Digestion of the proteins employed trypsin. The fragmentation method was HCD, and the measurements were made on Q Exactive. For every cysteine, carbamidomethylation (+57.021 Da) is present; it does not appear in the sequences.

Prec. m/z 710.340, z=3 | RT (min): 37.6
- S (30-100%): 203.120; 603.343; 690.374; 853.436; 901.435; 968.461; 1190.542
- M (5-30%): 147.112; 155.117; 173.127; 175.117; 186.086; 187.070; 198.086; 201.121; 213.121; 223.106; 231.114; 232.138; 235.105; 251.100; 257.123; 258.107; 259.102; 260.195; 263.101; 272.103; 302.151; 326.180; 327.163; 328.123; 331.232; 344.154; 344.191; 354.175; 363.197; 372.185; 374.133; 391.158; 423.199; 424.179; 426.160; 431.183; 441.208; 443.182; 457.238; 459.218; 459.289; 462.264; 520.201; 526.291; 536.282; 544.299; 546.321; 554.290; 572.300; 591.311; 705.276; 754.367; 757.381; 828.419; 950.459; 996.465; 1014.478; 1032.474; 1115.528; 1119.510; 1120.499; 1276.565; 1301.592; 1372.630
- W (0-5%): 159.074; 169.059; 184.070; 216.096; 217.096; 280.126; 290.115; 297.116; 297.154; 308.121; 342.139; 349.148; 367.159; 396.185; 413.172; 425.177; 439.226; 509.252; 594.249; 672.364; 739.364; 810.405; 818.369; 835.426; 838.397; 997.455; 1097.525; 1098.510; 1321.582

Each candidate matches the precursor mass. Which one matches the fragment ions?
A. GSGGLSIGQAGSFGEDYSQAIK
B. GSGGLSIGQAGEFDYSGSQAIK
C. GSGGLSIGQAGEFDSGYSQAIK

Selected: B, GSGGLSIGQAGEFDYSGSQAIK. Ion matches (b and y): 13 for A, 20 for B and 18 for C.

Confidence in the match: 0.99
Fragment assignments:
690.374: y7
603.343: y6
853.436: y8
968.461: y9
441.208: b6-H2O
1115.528: y10
147.112: y1
263.101: int(FD)
251.100: int(YS)
186.086: int(GQ)
344.191: a5
187.070: int(GE)
331.232: y3
554.290: b7-H2O
259.102: b4
260.195: y2
1301.592: y12
372.185: b5
344.154: int(GSQA)
258.107: int(AGE)
546.321: y5
354.175: b5-H2O
1276.565: b14
1014.478: b12
257.123: int(GQA)
996.465: b12-H2O
223.106: int(YS-CO)
173.127: int(LS-CO)
459.218: b6
198.086: int(SQ-H2O)
950.459: y9-H2O
235.105: int(FD-CO)
1372.630: y13
757.381: b9
572.300: b7
201.121: int(LS)
828.419: b10
426.160: int(FDY)
459.289: y4
169.059: int(GE-H2O)
810.405: b10-H2O
184.070: b3-H2O
672.364: y7-H2O
739.364: b9-H2O
997.455: b12-NH3
216.096: int(SQ)
1097.525: y10-H2O
159.074: int(GE-CO)
308.121: int(YSG)
1098.510: y10-NH3
835.426: y8-H2O